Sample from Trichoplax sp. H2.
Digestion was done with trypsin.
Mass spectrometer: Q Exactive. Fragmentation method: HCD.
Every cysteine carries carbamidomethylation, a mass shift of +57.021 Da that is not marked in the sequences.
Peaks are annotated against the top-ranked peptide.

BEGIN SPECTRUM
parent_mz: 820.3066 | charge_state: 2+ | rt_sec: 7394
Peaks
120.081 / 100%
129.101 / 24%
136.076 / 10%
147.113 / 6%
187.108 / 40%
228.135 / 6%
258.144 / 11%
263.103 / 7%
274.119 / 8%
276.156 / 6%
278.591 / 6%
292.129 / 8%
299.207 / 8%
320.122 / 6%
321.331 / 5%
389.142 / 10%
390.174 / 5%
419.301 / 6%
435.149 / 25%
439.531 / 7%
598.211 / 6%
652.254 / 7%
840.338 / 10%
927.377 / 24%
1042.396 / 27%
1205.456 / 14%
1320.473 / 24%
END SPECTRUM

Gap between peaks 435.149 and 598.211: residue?
Gap: 163.062 | Match: tyrosine (Y) | Residue mass: 163.063

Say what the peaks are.
147.113 y1 +K, 276.156 y2 +E, 652.254 y5 +CSE, 840.338 y7 +ST, 927.377 y8 +S, 1042.396 y9 +D, 1205.456 y10 +Y, 1320.473 y11 +D, 320.122 b3 +N(deam)GF, 435.149 b4 +D, 598.211 b5 +Y, 129.101 y1-H2O, 258.144 y2-H2O, 292.129 a3, 263.103 internal FD, 120.081 imm(F), 136.076 imm(Y)

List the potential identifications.
N(deam)GFDYDSSTCSEEK [almost certain]

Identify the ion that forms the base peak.
It is imm(F) at m/z 120.081: the immonium ion of phenylalanine.

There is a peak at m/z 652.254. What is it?
Ion: y5. m/z: 652.254. Corresponds to the last 5 residues (CSEEK), charge 1+.

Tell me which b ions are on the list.
b3, b4 and b5.

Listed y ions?
y1, y2, y5, y7, y8, y9, y10 and y11.